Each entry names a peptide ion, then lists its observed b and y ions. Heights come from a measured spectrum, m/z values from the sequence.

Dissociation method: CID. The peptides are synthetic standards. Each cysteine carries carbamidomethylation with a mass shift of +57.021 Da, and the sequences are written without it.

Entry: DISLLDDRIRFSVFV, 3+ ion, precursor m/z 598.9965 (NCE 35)
229.118	4	b2
265.155	5	y2
316.150	1	b3
364.223	1	y3
429.234	1	b4
434.258	2	y7²⁺
451.255	1	y4
512.309	4	y8²⁺
521.282	3	b9²⁺
542.318	7	b5
569.822	3	y9²⁺
598.324	1	y5
627.336	3	y10²⁺
657.345	1	b6
683.878	5	y11²⁺
716.383	1	b12²⁺
740.420	5	y12²⁺
754.425	1	y6
765.917	40	b13²⁺
783.936	58	y13²⁺
839.452	100	b14²⁺
840.478	16	y14²⁺
867.509	1	y7
928.473	1	b8
1023.610	1	y8
1041.557	1	b9

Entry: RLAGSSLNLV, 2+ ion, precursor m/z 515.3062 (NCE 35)
231.170	17	y2
243.145	1	b5²⁺
270.192	5	b2
286.661	1	b6²⁺
341.230	8	b3
343.203	3	b7²⁺
345.213	7	y3
398.251	5	b4
400.225	52	b8²⁺
456.767	100	b9²⁺
485.283	13	b5
545.329	4	y5
572.315	15	b6
632.361	1	y6
685.399	29	b7
689.383	3	y7
760.420	3	y8
799.442	93	b8
873.504	1	y9
912.526	25	b9

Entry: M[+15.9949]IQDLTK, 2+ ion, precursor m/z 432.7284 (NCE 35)
147.113	9	y1
248.160	15	y2
261.127	19	b2
302.669	2	y5²⁺
359.211	1	y6²⁺
361.245	13	y3
389.185	15	b3
476.271	27	y4
504.212	10	b4
604.330	100	y5
617.296	8	b5
717.414	8	y6
718.344	13	b6

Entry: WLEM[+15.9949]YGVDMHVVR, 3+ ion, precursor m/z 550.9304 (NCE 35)
175.119	2	y1
187.132	1	y3²⁺
274.187	3	y2
300.171	10	b2
321.181	18	y5²⁺
373.256	6	y3
378.695	8	y6²⁺
428.229	3	y7²⁺
429.213	3	b3
456.740	19	y8²⁺
510.315	7	y4
538.271	20	y9²⁺
576.249	2	b4
611.789	22	y10²⁺
639.768	2	b10²⁺
641.355	4	y5
676.310	100	y11²⁺
689.302	2	b11²⁺
732.852	31	y12²⁺
738.836	1	b12²⁺
739.312	3	b5
756.382	7	y6
796.333	1	b6
855.451	1	y7
895.402	1	b7
912.472	3	y8
1010.429	3	b8
1075.535	3	y9
1141.469	1	b9
1222.571	1	y10

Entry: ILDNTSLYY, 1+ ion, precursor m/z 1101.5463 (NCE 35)
342.202	1	b3
345.145	1	y2
456.245	2	b4
458.229	1	y3
545.261	1	y4
557.293	8	b5
644.325	15	b6
646.308	3	y5
757.409	40	b7
760.351	5	y6
875.378	16	y7
920.472	100	b8
988.462	2	y8

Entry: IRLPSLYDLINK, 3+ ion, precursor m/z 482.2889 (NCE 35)
147.113	1	y1
192.142	1	b3²⁺
240.668	1	b4²⁺
244.166	5	y4²⁺
261.156	14	y2
270.192	4	b2
284.184	6	b5²⁺
301.679	5	y5²⁺
340.726	34	b6²⁺
374.240	44	y3
383.211	100	y6²⁺
383.277	100	b3
422.258	75	b7²⁺
439.753	13	y7²⁺
487.324	9	y4
531.795	1	y9²⁺
536.313	30	b9²⁺
567.361	24	b5
588.337	2	y10²⁺
592.856	23	b10²⁺
602.351	75	y5
649.877	21	b11²⁺
666.388	8	y11²⁺
680.445	57	b6
765.414	60	y6
843.509	4	b7
878.498	2	y7
958.536	4	b8
965.530	1	y8
1071.620	1	b9

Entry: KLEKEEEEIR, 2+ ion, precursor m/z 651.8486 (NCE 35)
242.186	6	b2
288.203	100	y2
371.229	23	b3
417.246	28	y3
466.738	31	y7²⁺
499.324	18	b4
508.251	3	b8²⁺
531.259	15	y8²⁺
546.288	19	y4
587.801	96	y9²⁺
628.366	12	b5
675.331	54	y5
757.409	9	b6
804.373	64	y6
886.452	12	b7
932.468	75	y7
1015.494	88	b8
1061.511	75	y8
1128.578	11	b9
1174.595	34	y9

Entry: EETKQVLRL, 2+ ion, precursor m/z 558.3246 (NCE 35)
259.092	4	b2
288.203	21	y2
358.185	5	b6²⁺
360.140	4	b3
378.758	9	y6²⁺
401.287	25	y3
429.282	77	y7²⁺
488.235	16	b4
492.777	100	b8²⁺
500.355	42	y4
616.294	4	b5
628.414	75	y5
715.362	4	b6
756.509	31	y6
828.446	5	b7
857.557	15	y7
984.547	1	b8
986.599	1	y8